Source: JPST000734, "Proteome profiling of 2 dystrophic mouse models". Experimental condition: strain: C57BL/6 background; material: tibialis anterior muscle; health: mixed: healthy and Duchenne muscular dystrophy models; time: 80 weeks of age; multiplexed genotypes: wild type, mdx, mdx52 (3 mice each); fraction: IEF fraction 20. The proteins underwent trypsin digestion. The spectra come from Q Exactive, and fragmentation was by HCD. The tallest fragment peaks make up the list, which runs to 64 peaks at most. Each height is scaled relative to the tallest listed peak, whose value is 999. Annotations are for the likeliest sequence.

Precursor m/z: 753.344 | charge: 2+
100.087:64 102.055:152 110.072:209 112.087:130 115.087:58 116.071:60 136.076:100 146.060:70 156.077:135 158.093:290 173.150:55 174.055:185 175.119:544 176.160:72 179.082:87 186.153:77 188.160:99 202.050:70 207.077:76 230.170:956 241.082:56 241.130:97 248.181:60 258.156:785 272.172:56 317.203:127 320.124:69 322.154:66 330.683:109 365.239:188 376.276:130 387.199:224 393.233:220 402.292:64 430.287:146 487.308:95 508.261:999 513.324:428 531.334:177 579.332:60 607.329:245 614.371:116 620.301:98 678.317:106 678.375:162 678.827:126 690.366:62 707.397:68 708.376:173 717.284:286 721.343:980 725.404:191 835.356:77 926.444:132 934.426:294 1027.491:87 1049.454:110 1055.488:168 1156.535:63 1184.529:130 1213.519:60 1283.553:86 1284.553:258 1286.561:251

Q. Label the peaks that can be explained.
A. y1 at 175.119, y2 at 322.154, b1 at 393.233, b2 at 508.261, b3 at 607.329, b4 at 708.376, b5 at 926.444, b6 at 1055.488, b7 at 1184.529, y1-NH3 at 158.093, y2-CH4SO at 258.156, y3-CH4SO at 387.199, y6-CH4SO at 835.356, y7-CH4SO at 934.426, y8-CH4SO at 1049.454, b4-H2O at 690.366, a1 at 365.239, a3 at 579.332, a6 at 1027.491, a7 at 1156.535, prec-CH4SO++ at 721.343, Imm-E at 102.055, Imm-R-NH3 at 112.087, Imm-Y at 136.076, intact tag at 230.170

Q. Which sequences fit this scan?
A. (+229.16)-YDVTW(+31.99)EEM(+15.99)R, fairly confident, 90%

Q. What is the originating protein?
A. ER membrane protein complex subunit 2 (Emc2, Q9CRD2), residues 8 to 16.

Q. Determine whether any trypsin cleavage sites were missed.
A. Missed cleavages: none.